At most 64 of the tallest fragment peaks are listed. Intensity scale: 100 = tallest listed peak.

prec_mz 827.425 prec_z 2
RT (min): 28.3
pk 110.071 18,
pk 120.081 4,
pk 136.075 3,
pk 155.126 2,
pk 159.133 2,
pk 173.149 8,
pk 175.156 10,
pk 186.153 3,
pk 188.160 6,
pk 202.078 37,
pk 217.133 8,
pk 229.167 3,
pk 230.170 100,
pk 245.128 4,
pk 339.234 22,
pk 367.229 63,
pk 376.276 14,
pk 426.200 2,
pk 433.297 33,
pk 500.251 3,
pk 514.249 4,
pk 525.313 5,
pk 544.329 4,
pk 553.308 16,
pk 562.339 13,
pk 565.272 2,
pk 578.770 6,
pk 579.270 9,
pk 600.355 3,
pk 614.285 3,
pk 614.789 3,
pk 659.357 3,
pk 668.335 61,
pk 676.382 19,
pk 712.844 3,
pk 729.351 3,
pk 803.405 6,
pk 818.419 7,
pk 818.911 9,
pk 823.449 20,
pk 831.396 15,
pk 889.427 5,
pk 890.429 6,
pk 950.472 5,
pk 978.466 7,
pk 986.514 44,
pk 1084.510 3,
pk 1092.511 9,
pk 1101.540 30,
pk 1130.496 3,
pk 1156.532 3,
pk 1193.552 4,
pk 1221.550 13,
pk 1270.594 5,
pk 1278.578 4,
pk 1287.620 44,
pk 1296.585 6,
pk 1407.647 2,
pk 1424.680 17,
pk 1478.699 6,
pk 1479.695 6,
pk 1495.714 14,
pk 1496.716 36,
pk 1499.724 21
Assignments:
- 376.276: y1 +K(+229.16)
- 433.297: y2 +G
- 562.339: y3 +E
- 676.382: y4 +N
- 823.449: y5 +F
- 986.514: y6 +Y
- 1101.540: y7 +D
- 1287.620: y8 +W
- 367.229: b1 +(+229.16)-H
- 553.308: b2 +W
- 668.335: b3 +D
- 831.396: b4 +Y
- 978.466: b5 +F
- 1092.511: b6 +N
- 1221.550: b7 +E
- 1278.578: b8 +G
- 544.329: y3-H2O
- 659.357: y4-NH3
- 1084.510: y7-NH3
- 1270.594: y8-NH3
- 339.234: a1
- 525.313: a2
- 803.405: a4
- 950.472: a5
- 1193.552: a7
- 818.419: p-H2O(2+)
- 818.911: p-NH3(2+)
- 110.071: imm. H
- 120.081: imm. F
- 136.075: imm. Y
- 230.170: whole tag
Interpretation: (+229.16)-HWDYFNEGK(+229.16) - secure, 99%
Mods: a TMT 6/10/11-plex tag on the N-terminus and a TMT 6/10/11-plex tag on K9
Chemical formula: C72[13C]8H110N16[15N]2O20
Measured neutral mass: 1652.835 Da
Residues the ladder does not order: none

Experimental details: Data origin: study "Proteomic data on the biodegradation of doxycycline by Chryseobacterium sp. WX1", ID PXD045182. The sample was taken from Chryseobacterium sp. P567. Recorded for this sample: strain: WX1; material: cells; time: 24 h; medium: doxycycline degradation medium. The protease used was trypsin. Fragmentation by HCD; spectra measured on Orbitrap Exploris 480.